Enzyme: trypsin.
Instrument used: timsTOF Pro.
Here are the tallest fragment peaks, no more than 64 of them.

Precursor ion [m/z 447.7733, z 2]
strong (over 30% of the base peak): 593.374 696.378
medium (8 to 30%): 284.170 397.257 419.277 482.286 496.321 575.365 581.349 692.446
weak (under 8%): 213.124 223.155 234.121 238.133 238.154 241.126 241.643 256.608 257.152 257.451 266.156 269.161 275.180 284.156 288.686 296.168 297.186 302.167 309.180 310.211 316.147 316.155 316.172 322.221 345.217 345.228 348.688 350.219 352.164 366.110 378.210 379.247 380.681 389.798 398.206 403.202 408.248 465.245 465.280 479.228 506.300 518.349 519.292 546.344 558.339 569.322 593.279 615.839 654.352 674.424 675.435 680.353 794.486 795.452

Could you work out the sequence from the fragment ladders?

Given a precursor m/z of 447.7733 and a charge of 2+, the neutral mass equals 893.532 Da.

Stepping through the y ions from the C-terminus, beginning from water plus a proton (19.018):
y2 284.170: +265.152 = a gap (could be H + K, in either order)
y3 397.257: +113.087 = L/I
y4 496.321: +99.064 = V
y5 593.374: +97.053 = P
y6 692.446: +99.072 = V
Interval from the last y ion to the full peptide (MH+): 202.09 = a gap (could be A + M, or T + T, in either order)

Putting the steps together: [202.09]VPVL[265.152]. This is not a full sequence. L stands for leucine or isoleucine, which have the same mass.

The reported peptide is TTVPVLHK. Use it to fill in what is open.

- TT: calculated 202.095, observed 202.09
- HK: calculated 265.154, observed 265.152
Whole peptide: calculated 893.533 Da, measured 893.532.

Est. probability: 99%
Fragment assignments: y5 = 593.374 | y6 = 692.446 | y3 = 397.257 | y2 = 284.170 | y4 = 496.321 | int. PVL = 310.211 | b3-H2O = 284.156 | int. VLH = 350.219 | y5^2 = 297.186 | b3 = 302.167